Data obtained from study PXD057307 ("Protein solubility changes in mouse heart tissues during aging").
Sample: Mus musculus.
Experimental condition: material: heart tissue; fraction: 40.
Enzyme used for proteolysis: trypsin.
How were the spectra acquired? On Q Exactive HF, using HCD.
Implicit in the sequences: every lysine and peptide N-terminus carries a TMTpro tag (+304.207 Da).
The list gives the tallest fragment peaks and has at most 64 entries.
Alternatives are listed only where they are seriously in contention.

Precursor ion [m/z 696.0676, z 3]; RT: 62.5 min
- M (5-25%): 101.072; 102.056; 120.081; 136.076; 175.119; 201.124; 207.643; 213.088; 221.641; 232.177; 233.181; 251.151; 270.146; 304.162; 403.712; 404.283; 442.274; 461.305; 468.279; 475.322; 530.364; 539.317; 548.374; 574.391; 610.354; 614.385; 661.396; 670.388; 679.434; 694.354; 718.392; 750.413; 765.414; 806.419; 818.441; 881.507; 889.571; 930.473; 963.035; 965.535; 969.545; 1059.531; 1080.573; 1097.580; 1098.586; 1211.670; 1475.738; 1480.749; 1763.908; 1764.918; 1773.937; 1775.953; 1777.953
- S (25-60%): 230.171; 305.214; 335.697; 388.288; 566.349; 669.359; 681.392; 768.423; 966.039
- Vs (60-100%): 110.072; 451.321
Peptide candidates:
1. YAPEFREPLIDK [0.99]
Precursor mass error: +2.6 ppm | Cleavages seen: 7 of 11 | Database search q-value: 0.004 | Measured neutral mass: 2085.181 Da | Stretches of unproven order: P3-E4, F5-E7, P8-L9
Ion assignments:
imm E	102.056
imm F	120.081
imm Y	136.076
tag ion	305.214
y1	451.321
b1	468.279
b2	539.317
y2	566.349
y8^2+	661.396
y3	679.434
b4	765.414
b11^2+	818.441
y5	889.571